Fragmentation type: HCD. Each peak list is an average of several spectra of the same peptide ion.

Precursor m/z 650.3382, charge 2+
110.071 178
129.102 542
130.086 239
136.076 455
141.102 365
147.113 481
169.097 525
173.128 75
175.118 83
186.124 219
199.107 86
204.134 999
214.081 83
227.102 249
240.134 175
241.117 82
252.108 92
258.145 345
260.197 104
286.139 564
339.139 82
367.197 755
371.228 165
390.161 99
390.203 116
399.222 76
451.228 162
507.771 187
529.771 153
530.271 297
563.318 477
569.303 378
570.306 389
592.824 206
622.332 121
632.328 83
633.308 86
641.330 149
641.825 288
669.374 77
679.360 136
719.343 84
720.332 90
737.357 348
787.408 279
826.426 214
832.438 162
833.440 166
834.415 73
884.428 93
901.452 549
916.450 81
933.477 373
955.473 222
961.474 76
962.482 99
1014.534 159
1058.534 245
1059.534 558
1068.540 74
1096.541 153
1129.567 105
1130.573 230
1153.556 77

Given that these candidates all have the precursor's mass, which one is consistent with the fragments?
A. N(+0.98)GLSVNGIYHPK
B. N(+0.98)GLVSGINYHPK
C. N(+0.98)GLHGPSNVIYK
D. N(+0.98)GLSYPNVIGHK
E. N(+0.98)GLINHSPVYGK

Best fit: E
b and y ions matched: 6 for A, 6 for B, 6 for C, 7 for D and 17 for E.

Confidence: 99%
Explained peaks: 110.071 is imm(H), 129.102 is y1-H2O, 130.086 is y1-NH3, 136.076 is imm(Y), 147.113 is y1, 186.124 is y2-H2O, 204.134 is y2, 252.108 is NH internal, 258.145 is a3, 286.139 is b3, 339.139 is NHS internal, 367.197 is y3, 371.228 is a4, 399.222 is b4, 451.228 is y8^2, 507.771 is y9^2, 563.318 is y5, 592.824 is y11^2, 641.330 is prec-H2O^2, 641.825 is prec-NH3^2, 719.343 is b7-H2O, 720.332 is b7-NH3, 737.357 is b7, 787.408 is y7, 834.415 is b8, 884.428 is y8-NH3, 901.452 is y8, 916.450 is b9-NH3, 933.477 is b9, 1014.534 is y9, 1068.540 is a10, 1096.541 is b10, 1153.556 is b11